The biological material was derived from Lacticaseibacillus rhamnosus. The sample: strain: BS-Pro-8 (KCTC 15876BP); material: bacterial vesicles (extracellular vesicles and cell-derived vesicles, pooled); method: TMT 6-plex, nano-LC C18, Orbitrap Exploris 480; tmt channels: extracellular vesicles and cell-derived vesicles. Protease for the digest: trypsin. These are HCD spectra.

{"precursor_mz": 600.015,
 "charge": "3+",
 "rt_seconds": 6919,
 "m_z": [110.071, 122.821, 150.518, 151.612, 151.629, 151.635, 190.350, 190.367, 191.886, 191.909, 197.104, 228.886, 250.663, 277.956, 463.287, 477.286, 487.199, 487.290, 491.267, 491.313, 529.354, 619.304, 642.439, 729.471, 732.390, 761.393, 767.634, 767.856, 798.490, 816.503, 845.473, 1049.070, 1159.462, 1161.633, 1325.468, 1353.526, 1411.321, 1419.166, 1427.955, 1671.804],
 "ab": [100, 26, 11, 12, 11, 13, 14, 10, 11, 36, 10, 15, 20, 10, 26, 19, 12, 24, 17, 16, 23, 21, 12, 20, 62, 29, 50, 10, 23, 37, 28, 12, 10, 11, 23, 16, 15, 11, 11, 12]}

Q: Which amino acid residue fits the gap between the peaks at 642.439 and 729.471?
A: Delta = 87.032; match: serine (S) (residue mass 87.032).

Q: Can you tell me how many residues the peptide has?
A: The peptide has 14 residues.

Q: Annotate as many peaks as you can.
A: 110.071 imm(H), 477.286 b7++, 529.354 b3+, 619.304 y5+, 642.439 b4+, 729.471 b5+, 732.390 y6+, 798.490 b6-H2O+, 816.503 b6+, 845.473 y7+

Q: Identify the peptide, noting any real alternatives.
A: (tmt)-SVLLSSHILSEVER
Match confidence: high
Lower-ranked matches: none found

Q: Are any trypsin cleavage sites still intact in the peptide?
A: There are none.